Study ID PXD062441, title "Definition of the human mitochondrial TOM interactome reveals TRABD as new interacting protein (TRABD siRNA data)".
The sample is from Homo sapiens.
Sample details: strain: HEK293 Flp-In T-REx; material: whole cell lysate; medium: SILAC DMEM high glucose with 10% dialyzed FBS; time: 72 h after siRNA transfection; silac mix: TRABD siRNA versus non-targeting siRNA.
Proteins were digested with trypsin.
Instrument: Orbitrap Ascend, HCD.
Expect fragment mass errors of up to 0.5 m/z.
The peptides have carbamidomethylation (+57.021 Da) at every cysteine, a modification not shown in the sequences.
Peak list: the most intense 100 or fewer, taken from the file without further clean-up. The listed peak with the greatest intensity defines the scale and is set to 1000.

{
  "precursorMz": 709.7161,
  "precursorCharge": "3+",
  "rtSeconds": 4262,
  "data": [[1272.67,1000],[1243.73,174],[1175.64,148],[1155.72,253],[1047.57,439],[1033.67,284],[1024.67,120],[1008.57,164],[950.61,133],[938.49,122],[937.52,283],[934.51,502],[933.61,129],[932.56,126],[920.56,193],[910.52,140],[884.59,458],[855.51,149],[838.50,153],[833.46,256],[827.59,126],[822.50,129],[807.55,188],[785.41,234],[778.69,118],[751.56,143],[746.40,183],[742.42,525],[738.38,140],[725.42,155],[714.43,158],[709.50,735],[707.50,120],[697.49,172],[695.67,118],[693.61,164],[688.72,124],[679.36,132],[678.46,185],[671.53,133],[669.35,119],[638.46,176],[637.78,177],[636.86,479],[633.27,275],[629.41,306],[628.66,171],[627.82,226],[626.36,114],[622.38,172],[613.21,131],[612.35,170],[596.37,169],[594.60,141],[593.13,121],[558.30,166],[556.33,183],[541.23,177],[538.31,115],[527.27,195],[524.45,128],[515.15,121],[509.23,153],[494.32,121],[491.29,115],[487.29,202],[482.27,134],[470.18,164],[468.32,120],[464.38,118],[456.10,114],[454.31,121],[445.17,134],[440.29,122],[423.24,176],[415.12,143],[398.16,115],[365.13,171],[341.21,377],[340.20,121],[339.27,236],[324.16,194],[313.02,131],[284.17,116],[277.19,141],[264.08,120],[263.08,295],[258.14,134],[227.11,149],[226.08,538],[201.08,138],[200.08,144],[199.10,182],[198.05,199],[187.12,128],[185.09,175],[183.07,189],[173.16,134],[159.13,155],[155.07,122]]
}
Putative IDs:
#1 LAACVNLIPQITSIYEWK[Label:13C(6)15N(2)] [99%]
Modifications: a heavy SILAC label on K18 | Intensity explained: 33% | Backbone bonds with an ion: 13 of 17 | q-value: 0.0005 | From protein: Protein CutA (CUTA, O60888) | Residues: 93-110
Ions assigned:
1272.67	y10
742.42	b7
934.51	y7
636.86	y10^2
1047.57	y8
341.21	y2
629.41	b6
633.27	y4
833.46	y6
487.29	a5
324.16	y2-NH3
746.40	y5
185.09	b2
470.18	y3
693.61	y11^2
714.43	a7
159.13	immonium W
725.42	b7-NH3
838.50	b8-NH3
855.51	b8
1175.64	y9
524.45	y8^2
155.07	y1
398.16	b4-H2O